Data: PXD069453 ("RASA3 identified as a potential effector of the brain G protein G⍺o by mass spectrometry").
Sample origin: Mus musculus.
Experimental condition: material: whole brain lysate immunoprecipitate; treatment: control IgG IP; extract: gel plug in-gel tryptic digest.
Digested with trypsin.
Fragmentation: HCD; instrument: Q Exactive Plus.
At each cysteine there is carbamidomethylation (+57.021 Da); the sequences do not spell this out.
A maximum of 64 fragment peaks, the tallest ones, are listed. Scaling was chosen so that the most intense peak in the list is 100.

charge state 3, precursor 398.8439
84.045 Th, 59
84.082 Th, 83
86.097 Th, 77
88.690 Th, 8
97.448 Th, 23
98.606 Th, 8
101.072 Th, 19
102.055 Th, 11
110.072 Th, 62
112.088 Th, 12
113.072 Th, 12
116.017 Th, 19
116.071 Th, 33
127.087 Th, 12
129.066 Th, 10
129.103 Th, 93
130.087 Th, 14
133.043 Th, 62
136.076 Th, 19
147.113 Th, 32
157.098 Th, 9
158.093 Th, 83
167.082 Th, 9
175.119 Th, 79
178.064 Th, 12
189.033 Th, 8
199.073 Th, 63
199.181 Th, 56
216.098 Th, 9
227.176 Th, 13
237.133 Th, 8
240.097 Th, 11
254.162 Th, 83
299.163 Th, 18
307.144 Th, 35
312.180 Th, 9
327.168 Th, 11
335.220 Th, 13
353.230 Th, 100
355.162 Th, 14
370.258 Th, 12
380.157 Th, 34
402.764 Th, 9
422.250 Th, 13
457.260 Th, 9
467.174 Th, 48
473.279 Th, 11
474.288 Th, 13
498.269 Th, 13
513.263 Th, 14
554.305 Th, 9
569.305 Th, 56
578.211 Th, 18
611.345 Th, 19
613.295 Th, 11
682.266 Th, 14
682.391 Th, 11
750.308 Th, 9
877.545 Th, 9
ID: RPVCSQCCK
Certainty: 99%
Competing matches: nothing close
Calculated monoisotopic mass: 1193.5104 Da
Mass error: -0.4 ppm
Intensity explained: 43%
Bonds covered: 6 of 8
Source protein: Protein spire homolog 1 (Spire1, Q52KF3)
Position in protein: 458-466
Precursor neutral mass: 1193.510 Da
Residues the ladder does not order: R1-P2, S5-Q6
Identified fragments: immonium Q-17 84.045 | immonium K-17 84.082 | immonium Q 101.072 | immonium R-17 112.088 | y1-18 129.103 | y1-17 130.087 | immonium C(cam) 133.043 | y1 147.113 | b2-17 237.133 | b2 254.162 | y2 307.144 | b3-18 335.220 | b3 353.230 | y3 467.174 | b4 513.263 | y4-17 578.211 | y5 682.266